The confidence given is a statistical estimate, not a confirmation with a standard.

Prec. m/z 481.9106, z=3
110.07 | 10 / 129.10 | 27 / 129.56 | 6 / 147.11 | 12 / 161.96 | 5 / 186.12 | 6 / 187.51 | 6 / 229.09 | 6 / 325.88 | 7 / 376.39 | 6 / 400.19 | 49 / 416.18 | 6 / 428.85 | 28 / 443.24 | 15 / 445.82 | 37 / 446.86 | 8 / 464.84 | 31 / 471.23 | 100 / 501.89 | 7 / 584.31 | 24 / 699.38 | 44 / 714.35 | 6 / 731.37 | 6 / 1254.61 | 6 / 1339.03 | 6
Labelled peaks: y1-H2O (129.10), y1 (147.11), internal-NN (229.09), b3 (400.19), a4 (443.24), b4 (471.23), b5 (584.31), y6-NH3 (714.35), y6 (731.37)
First choice: QRDAIENNNIEK (90%)
Modifications: none
Calculated monoisotopic mass: 1442.7114 Da
Error: -1.0 ppm
Backbone bonds with an ion: 5 of 11
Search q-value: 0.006
Precursor neutral mass: 1442.710 Da
Stretches of unproven order: Q1-D3, N7-E11

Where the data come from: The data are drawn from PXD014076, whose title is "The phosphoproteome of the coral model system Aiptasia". Biological source: Exaiptasia diaphana. Cleaved with trypsin. Charge deconvolution was applied to those fragments whose charge was readable.